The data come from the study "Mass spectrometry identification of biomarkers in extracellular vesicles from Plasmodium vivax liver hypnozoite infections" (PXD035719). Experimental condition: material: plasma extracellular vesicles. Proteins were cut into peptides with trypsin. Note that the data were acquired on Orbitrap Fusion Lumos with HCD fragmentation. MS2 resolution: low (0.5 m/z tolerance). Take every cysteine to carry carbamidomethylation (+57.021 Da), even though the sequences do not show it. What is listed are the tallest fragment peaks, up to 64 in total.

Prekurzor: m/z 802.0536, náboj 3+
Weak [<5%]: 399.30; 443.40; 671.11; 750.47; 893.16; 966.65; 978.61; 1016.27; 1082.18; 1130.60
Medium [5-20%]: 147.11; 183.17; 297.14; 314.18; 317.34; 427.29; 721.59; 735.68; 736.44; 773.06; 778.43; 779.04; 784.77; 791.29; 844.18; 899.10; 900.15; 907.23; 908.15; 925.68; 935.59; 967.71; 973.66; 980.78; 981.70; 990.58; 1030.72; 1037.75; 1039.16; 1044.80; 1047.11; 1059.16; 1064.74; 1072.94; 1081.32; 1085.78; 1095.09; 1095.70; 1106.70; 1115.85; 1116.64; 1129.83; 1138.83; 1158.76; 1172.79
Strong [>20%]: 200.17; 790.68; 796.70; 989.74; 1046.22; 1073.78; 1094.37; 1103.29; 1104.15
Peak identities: no assignments
Call: no reliable match
Precursor neutral mass: 2403.139 Da